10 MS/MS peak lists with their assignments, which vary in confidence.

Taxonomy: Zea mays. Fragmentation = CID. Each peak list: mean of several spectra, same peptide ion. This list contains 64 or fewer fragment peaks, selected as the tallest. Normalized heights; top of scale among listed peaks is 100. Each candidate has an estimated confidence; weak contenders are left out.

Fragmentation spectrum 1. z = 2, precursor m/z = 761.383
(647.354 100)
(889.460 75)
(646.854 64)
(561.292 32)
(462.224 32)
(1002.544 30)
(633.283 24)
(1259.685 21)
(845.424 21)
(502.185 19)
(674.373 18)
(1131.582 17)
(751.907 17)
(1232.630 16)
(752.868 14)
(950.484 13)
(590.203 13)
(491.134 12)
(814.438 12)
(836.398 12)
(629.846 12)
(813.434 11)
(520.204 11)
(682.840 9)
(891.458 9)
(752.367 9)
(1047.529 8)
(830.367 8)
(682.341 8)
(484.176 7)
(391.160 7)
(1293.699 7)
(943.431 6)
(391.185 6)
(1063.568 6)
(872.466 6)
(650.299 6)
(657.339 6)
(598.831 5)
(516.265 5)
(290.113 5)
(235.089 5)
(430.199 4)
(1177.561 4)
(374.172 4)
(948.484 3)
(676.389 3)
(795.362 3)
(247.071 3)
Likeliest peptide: SAMTELQSLVAESR (confident)
Bond coverage: 9 of 13
Annotated peaks:
(647.354 100) ?
(889.460 75) y8
(646.854 64) ?
(561.292 32) y5
(462.224 32) y4
(1002.544 30) y9
(633.283 24) b6
(1259.685 21) ?
(845.424 21) ?
(502.185 19) b5-H2O
(674.373 18) y6
(1131.582 17) ?
(751.907 17) ?
(1232.630 16) y11
(752.868 14) precursor-NH3++
(950.484 13) ?
(590.203 13) ?
(491.134 12) ?
(814.438 12) ?
(836.398 12) ?
(629.846 12) ?
(813.434 11) ?
(520.204 11) b5
(682.840 9) y12++ isotope
(891.458 9) ?
(752.367 9) precursor-H2O++
(1047.529 8) ?
(830.367 8) b8-H2O
(682.341 8) y12++
(484.176 7) ?
(391.160 7) b4
(1293.699 7) ?
(943.431 6) ?
(391.185 6) y3
(1063.568 6) ?
(872.466 6) ?
(650.299 6) ?
(657.339 6) ?
(598.831 5) ?
(516.265 5) ?
(290.113 5) b3
(235.089 5) ?
(430.199 4) ?
(1177.561 4) ?
(374.172 4) ?
(948.484 3) ?
(676.389 3) ?
(795.362 3) ?
(247.071 3) ?

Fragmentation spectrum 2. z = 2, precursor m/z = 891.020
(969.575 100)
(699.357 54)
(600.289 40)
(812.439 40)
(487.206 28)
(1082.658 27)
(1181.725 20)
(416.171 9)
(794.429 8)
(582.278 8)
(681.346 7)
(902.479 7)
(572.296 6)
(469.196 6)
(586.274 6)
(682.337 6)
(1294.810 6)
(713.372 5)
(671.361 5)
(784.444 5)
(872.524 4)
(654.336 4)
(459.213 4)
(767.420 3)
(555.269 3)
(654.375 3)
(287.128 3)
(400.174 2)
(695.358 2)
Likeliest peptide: SAQEAIVLPPFVAIAVR (probable)
Bond coverage: 7 of 16
Annotated peaks:
(969.575 100) y9
(699.357 54) b7
(600.289 40) b6
(812.439 40) b8
(487.206 28) b5
(1082.658 27) y10
(1181.725 20) y11
(416.171 9) b4
(794.429 8) b8-H2O
(582.278 8) b6-H2O
(681.346 7) b7-H2O
(902.479 7) ?
(572.296 6) a6
(469.196 6) b5-H2O
(586.274 6) ?
(682.337 6) b7-NH3
(1294.810 6) y12
(713.372 5) ?
(671.361 5) a7
(784.444 5) a8
(872.524 4) y8
(654.336 4) ?
(459.213 4) a5
(767.420 3) ?
(555.269 3) ?
(654.375 3) ?
(287.128 3) b3
(400.174 2) AQEA internal
(695.358 2) ?

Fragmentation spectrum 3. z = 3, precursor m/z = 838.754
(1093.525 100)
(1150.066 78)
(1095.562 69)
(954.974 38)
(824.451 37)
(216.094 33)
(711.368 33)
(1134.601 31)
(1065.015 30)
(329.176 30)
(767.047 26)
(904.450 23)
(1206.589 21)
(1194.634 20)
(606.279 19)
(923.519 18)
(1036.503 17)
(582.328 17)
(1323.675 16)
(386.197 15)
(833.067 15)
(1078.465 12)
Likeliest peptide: SQLGGYTQDQLEVGDVLEQHGLK (confident)
Bond coverage: 14 of 22
Annotated peaks:
(1093.525 100) y20++
(1150.066 78) y21++
(1095.562 69) y10
(954.974 38) y17++
(824.451 37) y7
(216.094 33) b2
(711.368 33) y6
(1134.601 31) ?
(1065.015 30) y19++
(329.176 30) b3
(767.047 26) y21+++
(904.450 23) y16++
(1206.589 21) ?
(1194.634 20) y11
(606.279 19) b6
(923.519 18) y8
(1036.503 17) y18++
(582.328 17) y5
(1323.675 16) y12
(386.197 15) b4
(833.067 15) precursor-NH3+++
(1078.465 12) b10

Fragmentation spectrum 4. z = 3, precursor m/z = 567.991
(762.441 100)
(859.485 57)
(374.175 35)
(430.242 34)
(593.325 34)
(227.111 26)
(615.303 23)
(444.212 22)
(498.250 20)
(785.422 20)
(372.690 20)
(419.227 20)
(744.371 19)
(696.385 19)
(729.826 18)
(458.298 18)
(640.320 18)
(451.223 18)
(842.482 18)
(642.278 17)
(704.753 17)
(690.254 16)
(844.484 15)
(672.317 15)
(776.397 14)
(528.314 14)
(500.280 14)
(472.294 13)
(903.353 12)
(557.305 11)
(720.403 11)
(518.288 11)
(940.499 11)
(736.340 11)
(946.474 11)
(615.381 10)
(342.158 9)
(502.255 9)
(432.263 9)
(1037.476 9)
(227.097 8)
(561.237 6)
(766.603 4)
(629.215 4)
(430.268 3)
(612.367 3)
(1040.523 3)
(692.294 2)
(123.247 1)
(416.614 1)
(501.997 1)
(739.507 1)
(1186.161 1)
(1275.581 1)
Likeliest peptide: SALFVPEVPFEVLVR (probable)
Bond coverage: 6 of 14
Annotated peaks:
(762.441 100) y6
(859.485 57) y7
(374.175 35) ?
(430.242 34) ?
(593.325 34) ?
(227.111 26) ?
(615.303 23) ?
(444.212 22) ?
(498.250 20) ?
(785.422 20) ?
(372.690 20) ?
(419.227 20) b4
(744.371 19) b7
(696.385 19) ?
(729.826 18) ?
(458.298 18) ?
(640.320 18) ?
(451.223 18) ?
(842.482 18) y7-NH3
(642.278 17) ?
(704.753 17) ?
(690.254 16) ?
(844.484 15) ?
(672.317 15) ?
(776.397 14) ?
(528.314 14) ?
(500.280 14) b5-H2O
(472.294 13) ?
(903.353 12) ?
(557.305 11) ?
(720.403 11) ?
(518.288 11) b5
(940.499 11) b9
(736.340 11) ?
(946.474 11) ?
(615.381 10) y5
(342.158 9) ?
(502.255 9) ?
(432.263 9) ?
(1037.476 9) ?
(227.097 8) ?
(561.237 6) ?
(766.603 4) ?
(629.215 4) ?
(430.268 3) y7++
(612.367 3) ?
(1040.523 3) ?
(692.294 2) ?
(123.247 1) ?
(416.614 1) ?
(501.997 1) ?
(739.507 1) ?
(1186.161 1) ?
(1275.581 1) ?

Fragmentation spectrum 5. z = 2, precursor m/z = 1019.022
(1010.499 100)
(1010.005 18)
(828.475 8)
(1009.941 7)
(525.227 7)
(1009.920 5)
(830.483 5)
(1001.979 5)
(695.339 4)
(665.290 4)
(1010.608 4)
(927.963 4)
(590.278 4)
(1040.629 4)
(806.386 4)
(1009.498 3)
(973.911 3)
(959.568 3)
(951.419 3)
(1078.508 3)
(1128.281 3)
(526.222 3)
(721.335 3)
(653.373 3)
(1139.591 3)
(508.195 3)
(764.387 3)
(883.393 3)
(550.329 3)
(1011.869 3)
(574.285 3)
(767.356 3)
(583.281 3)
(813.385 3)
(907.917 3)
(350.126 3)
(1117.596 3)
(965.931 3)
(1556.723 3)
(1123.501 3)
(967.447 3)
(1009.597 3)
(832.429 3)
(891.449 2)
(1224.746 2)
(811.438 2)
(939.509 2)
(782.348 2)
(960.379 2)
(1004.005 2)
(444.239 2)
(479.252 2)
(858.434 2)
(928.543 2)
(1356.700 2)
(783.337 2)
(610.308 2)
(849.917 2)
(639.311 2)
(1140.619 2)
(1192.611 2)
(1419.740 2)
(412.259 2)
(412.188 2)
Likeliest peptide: QGLQDLGADSLQSAHDLLR (possible)
Annotated peaks:
(1010.499 100) precursor-NH3++
(1010.005 18) precursor-H2O++
(828.475 8) ?
(1009.941 7) ?
(525.227 7) b5-NH3
(1009.920 5) ?
(830.483 5) ?
(1001.979 5) ?
(695.339 4) b7-NH3
(665.290 4) ?
(1010.608 4) ?
(927.963 4) ?
(590.278 4) ?
(1040.629 4) ?
(806.386 4) ?
(1009.498 3) ?
(973.911 3) ?
(959.568 3) ?
(951.419 3) ?
(1078.508 3) ?
(1128.281 3) ?
(526.222 3) b5-NH3 isotope
(721.335 3) ?
(653.373 3) y5
(1139.591 3) y10
(508.195 3) ?
(764.387 3) ?
(883.393 3) ?
(550.329 3) ?
(1011.869 3) ?
(574.285 3) ?
(767.356 3) ?
(583.281 3) ?
(813.385 3) ?
(907.917 3) ?
(350.126 3) ?
(1117.596 3) ?
(965.931 3) ?
(1556.723 3) ?
(1123.501 3) ?
(967.447 3) b10-H2O
(1009.597 3) ?
(832.429 3) ?
(891.449 2) ?
(1224.746 2) ?
(811.438 2) y7
(939.509 2) y8
(782.348 2) ?
(960.379 2) ?
(1004.005 2) ?
(444.239 2) ?
(479.252 2) ?
(858.434 2) ?
(928.543 2) ?
(1356.700 2) ?
(783.337 2) ?
(610.308 2) ?
(849.917 2) ?
(639.311 2) ?
(1140.619 2) ?
(1192.611 2) ?
(1419.740 2) ?
(412.259 2) ?
(412.188 2) ?

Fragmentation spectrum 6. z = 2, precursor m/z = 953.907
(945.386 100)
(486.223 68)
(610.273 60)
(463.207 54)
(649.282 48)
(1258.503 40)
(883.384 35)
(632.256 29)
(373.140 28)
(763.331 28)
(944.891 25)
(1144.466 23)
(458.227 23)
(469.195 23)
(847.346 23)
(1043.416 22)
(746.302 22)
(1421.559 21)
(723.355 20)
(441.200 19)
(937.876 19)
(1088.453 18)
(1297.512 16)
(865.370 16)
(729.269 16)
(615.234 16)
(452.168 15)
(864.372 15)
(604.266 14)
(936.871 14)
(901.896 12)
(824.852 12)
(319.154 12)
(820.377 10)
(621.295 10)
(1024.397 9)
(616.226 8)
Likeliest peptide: SGNNLYNTC(cam)C(cam)IFGSDGK (confident)
Bond coverage: 11 of 16
Annotated peaks:
(945.386 100) precursor-NH3++
(486.223 68) b5
(610.273 60) y6
(463.207 54) y5
(649.282 48) b6
(1258.503 40) y11
(883.384 35) y8
(632.256 29) b6-NH3
(373.140 28) b4
(763.331 28) b7
(944.891 25) precursor-H2O++
(1144.466 23) y10
(458.227 23) a5
(469.195 23) b5-NH3
(847.346 23) b8-NH3
(1043.416 22) y9
(746.302 22) b7-NH3
(1421.559 21) y12
(723.355 20) y7
(441.200 19) ?
(937.876 19) ?
(1088.453 18) ?
(1297.512 16) b11
(865.370 16) y8-H2O
(729.269 16) ?
(615.234 16) ?
(452.168 15) ?
(864.372 15) b8
(604.266 14) ?
(936.871 14) ?
(901.896 12) ?
(824.852 12) y14++
(319.154 12) y3
(820.377 10) ?
(621.295 10) a6
(1024.397 9) b9
(616.226 8) ?

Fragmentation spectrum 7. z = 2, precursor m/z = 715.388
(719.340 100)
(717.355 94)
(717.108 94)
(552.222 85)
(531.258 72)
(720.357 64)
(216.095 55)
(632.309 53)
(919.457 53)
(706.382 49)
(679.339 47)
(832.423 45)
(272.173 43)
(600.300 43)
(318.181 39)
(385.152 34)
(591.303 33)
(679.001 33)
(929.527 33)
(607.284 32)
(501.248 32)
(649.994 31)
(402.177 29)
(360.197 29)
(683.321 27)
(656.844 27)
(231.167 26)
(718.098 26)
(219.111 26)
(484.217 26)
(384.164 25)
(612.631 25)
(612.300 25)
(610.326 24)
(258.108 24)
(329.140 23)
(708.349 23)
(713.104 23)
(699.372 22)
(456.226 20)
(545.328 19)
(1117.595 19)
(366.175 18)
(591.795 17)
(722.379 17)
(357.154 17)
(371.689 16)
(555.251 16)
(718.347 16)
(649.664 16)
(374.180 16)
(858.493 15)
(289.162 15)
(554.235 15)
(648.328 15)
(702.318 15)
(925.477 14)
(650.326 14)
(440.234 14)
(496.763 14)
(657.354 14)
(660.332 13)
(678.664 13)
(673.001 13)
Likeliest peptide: QSWVAEQKIELV (confident)
Bond coverage: 6 of 11
Annotated peaks:
(719.340 100) ?
(717.355 94) ?
(717.108 94) ?
(552.222 85) ?
(531.258 72) ?
(720.357 64) ?
(216.095 55) b2
(632.309 53) ?
(919.457 53) ?
(706.382 49) precursor-H2O++
(679.339 47) ?
(832.423 45) ?
(272.173 43) ?
(600.300 43) b10++
(318.181 39) ?
(385.152 34) b3-NH3
(591.303 33) b10-H2O++
(679.001 33) ?
(929.527 33) y8
(607.284 32) ?
(501.248 32) b4
(649.994 31) ?
(402.177 29) b3
(360.197 29) ?
(683.321 27) b6-H2O
(656.844 27) b11++
(231.167 26) y2
(718.098 26) ?
(219.111 26) ?
(484.217 26) b4-NH3
(384.164 25) b3-H2O
(612.631 25) ?
(612.300 25) ?
(610.326 24) ?
(258.108 24) ?
(329.140 23) AEQ internal
(708.349 23) ?
(713.104 23) ?
(699.372 22) ?
(456.226 20) ?
(545.328 19) ?
(1117.595 19) ?
(366.175 18) ?
(591.795 17) b10-NH3++
(722.379 17) ?
(357.154 17) ?
(371.689 16) ?
(555.251 16) b5-NH3
(718.347 16) ?
(649.664 16) ?
(374.180 16) a3
(858.493 15) y7
(289.162 15) ?
(554.235 15) ?
(648.328 15) b11-NH3++
(702.318 15) ?
(925.477 14) ?
(650.326 14) ?
(440.234 14) ?
(496.763 14) ?
(657.354 14) b11++ isotope
(660.332 13) ?
(678.664 13) ?
(673.001 13) ?

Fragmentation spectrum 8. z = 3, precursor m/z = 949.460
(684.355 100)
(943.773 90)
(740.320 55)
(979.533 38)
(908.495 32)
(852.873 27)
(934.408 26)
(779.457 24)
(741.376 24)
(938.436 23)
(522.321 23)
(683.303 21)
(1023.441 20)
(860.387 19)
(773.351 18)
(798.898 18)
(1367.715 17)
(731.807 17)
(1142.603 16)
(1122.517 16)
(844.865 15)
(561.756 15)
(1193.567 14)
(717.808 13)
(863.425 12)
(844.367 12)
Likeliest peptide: RLDDC(cam)ISYVENNPQYAESAVYLVK (probable)
Bond coverage: 11 of 23
Annotated peaks:
(684.355 100) y12++
(943.773 90) precursor-NH3+++
(740.320 55) b12++
(979.533 38) y9
(908.495 32) y8
(852.873 27) b14++
(934.408 26) b15++
(779.457 24) y7
(741.376 24) y13++
(938.436 23) ?
(522.321 23) y4
(683.303 21) b11++
(1023.441 20) b8
(860.387 19) b7
(773.351 18) b6
(798.898 18) ?
(1367.715 17) y12
(731.807 17) b12-NH3++
(1142.603 16) y10
(1122.517 16) b9
(844.865 15) b14-NH3++ isotope
(561.756 15) b9++
(1193.567 14) ?
(717.808 13) ?
(863.425 12) ?
(844.367 12) b14-NH3++

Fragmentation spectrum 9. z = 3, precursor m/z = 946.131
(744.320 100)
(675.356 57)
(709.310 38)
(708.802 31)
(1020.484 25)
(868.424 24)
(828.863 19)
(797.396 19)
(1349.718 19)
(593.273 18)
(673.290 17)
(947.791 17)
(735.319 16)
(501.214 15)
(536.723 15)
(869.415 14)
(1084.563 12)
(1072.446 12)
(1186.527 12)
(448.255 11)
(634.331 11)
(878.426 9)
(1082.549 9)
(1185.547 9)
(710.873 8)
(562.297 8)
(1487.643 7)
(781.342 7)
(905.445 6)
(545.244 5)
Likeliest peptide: THAEDGGLYGAIC(cam)AAPAVTLAYWGMLK (probable)
Bond coverage: 12 of 26
Annotated peaks:
(744.320 100) b15++
(675.356 57) y12++
(709.310 38) b14++ isotope
(708.802 31) b14++
(1020.484 25) b21++
(868.424 24) y7
(828.863 19) ?
(797.396 19) y6
(1349.718 19) y12
(593.273 18) b12++
(673.290 17) b13++
(947.791 17) ?
(735.319 16) b15-H2O++
(501.214 15) b10++
(536.723 15) b11++
(869.415 14) y7 isotope
(1084.563 12) ?
(1072.446 12) b11
(1186.527 12) ?
(448.255 11) y4
(634.331 11) y5
(878.426 9) ?
(1082.549 9) y9
(1185.547 9) b12
(710.873 8) y13++
(562.297 8) ?
(1487.643 7) b15
(781.342 7) b8
(905.445 6) ?
(545.244 5) ?

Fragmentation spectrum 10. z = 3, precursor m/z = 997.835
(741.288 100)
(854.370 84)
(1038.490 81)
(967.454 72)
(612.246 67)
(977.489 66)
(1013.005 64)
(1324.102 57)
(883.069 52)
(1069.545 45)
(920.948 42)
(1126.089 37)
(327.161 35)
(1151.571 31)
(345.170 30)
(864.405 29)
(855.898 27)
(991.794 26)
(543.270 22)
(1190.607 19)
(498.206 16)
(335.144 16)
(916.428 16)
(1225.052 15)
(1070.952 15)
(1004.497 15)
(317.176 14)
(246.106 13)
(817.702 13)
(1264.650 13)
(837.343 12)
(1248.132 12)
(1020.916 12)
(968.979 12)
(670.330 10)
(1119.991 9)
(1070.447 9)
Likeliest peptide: QAC(cam)GIKPEQVEVTDTALLALIENYC(cam)R (probable)
Bond coverage: 10 of 25
Protein: Lon protease homolog, mitochondrial (LON2, P93648)
Position in protein: 612-637
Annotated peaks:
(741.288 100) y5
(854.370 84) y6
(1038.490 81) y8
(967.454 72) y7
(612.246 67) y4
(977.489 66) b18++
(1013.005 64) b19++
(1324.102 57) ?
(883.069 52) ?
(1069.545 45) b20++
(920.948 42) b17++
(1126.089 37) b21++
(327.161 35) ?
(1151.571 31) y9
(345.170 30) ?
(864.405 29) b16++
(855.898 27) b16-NH3++
(991.794 26) ?
(543.270 22) ?
(1190.607 19) b22++
(498.206 16) y3
(335.144 16) y2
(916.428 16) ?
(1225.052 15) ?
(1070.952 15) ?
(1004.497 15) b19-NH3++
(317.176 14) ?
(246.106 13) ?
(817.702 13) ?
(1264.650 13) y10
(837.343 12) y6-NH3
(1248.132 12) ?
(1020.916 12) ?
(968.979 12) b18-NH3++
(670.330 10) b12++
(1119.991 9) ?
(1070.447 9) ?